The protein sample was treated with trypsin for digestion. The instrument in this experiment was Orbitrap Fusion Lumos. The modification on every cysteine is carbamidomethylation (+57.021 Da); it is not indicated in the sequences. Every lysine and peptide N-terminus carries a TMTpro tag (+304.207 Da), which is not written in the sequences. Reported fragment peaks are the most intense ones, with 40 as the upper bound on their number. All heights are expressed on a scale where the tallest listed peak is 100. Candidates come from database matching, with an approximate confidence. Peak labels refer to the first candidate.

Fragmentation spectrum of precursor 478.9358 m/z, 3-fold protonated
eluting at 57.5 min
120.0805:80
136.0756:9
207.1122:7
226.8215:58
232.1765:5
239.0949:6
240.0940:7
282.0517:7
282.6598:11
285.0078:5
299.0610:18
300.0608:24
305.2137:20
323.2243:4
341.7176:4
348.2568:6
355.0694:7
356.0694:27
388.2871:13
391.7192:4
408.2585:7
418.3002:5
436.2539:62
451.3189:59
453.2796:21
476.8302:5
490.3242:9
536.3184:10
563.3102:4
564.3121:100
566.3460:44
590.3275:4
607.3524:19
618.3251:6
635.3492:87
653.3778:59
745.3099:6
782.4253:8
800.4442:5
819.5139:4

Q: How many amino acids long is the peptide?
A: It has 7 residues.

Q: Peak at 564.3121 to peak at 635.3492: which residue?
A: The distance between the peaks is 71.0371, which fits the residue mass of alanine (A), 71.0371.

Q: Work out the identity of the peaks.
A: Imm-F = 120.0805 | tag ion = 305.2137 | y4-H2O²⁺ = 391.7192 | a1 = 408.2585 | b1 = 436.2539 | y1 = 451.3189 | a2 = 536.3184 | b2 = 564.3121 | y2 = 566.3460 | a3 = 607.3524 | b3-NH3 = 618.3251 | b3 = 635.3492 | y3 = 653.3778 | y4 = 800.4442

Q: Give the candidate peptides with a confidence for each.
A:
- MQAFSDK (0.99)

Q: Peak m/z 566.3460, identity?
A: m/z 566.3460 is labelled y2, which refers to the last 2 residues (DK), charge 1+.

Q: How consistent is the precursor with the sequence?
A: We calculate m/z 478.9351, so the error is +1.5 ppm.

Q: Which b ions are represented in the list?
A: b1, b2 and b3.